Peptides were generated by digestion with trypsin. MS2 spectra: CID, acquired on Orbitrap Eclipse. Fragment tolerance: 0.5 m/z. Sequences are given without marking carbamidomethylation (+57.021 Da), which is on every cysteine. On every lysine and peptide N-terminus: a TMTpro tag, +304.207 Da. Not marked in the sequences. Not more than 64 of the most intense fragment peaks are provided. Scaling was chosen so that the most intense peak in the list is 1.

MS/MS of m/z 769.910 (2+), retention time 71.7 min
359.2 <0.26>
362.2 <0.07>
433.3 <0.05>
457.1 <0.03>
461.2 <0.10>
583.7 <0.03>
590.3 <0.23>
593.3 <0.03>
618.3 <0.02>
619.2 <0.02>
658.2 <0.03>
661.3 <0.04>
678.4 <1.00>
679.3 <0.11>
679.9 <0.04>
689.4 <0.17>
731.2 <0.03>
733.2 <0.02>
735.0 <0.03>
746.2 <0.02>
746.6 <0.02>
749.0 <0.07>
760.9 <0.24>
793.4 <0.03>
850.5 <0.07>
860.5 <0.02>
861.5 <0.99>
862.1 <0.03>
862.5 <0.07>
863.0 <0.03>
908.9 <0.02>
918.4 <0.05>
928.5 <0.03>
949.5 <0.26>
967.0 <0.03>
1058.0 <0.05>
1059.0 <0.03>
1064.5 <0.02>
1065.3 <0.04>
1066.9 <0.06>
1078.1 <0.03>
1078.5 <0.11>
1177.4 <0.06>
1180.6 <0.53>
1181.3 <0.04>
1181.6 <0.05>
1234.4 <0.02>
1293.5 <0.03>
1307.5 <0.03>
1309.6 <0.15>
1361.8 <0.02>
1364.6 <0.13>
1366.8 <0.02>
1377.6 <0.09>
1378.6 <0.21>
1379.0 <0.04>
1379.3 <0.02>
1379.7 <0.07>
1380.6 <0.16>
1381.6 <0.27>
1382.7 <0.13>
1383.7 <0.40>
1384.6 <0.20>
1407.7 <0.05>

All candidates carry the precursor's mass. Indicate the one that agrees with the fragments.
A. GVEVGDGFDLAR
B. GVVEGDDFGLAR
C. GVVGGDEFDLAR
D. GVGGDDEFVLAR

A, i.e. GVEVGDGFDLAR. The b and y ion matches total 18 for A, 14 for B, 11 for C and 8 for D.

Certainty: confident
Labelled peaks:
| m/z | ion |
|---|---|
| 359.2 | y3 |
| 362.2 | b1 |
| 433.3 | a2 |
| 461.2 | b2 |
| 590.3 | b3 |
| 678.4 | y6 |
| 679.3 | y6 M+1 |
| 689.4 | b4 |
| 746.6 | b5 |
| 760.9 | precursor-H2O^2 |
| 793.4 | y7 |
| 850.5 | y8 |
| 861.5 | b6 |
| 918.4 | b7 |
| 949.5 | y9 |
| 1078.5 | y10 |
| 1180.6 | b9 |
| 1364.6 | b11 |